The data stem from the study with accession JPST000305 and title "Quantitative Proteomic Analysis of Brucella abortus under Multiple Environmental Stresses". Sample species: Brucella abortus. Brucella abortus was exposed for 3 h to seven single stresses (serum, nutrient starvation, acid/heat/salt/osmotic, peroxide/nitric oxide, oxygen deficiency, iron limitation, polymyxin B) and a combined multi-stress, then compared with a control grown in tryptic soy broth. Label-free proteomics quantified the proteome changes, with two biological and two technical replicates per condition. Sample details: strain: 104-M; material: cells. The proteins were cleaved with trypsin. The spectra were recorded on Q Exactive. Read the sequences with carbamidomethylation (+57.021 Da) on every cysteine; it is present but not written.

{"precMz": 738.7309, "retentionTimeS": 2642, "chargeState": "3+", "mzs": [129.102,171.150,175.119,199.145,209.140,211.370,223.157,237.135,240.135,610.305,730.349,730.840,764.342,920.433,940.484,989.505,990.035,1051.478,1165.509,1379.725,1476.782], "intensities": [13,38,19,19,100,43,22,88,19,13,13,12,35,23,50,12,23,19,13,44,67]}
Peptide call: HVMLEKPPGATISEVHALER
Conf.: 90%
Elemental formula: C97H160N28O29S
Precursor mass error: +3.7 ppm
Bonds covered: 6 of 19
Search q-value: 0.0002
From protein: D-galactose 1-dehydrogenase, hypothetical (BruAb2_0292, Q579F8)
Organism: Brucella abortus
Precursor neutral mass: 2213.171 Da
Stretches of unproven order: H1-V2, M3-E5, P8-I12, S13-E19
Fragment ions:
mz,ion
175.12,y_1
940.48,y_8
1379.73,y_13
1476.78,y_14
237.14,b_2
610.31,b_5
209.14,a_2
Probably co-isolated: VVLNMGVGEATGDSK (2+, m/z 738.87): b_2 199.15, y_8 764.34, y_10 920.43, y_11 1051.48, y_12 1165.51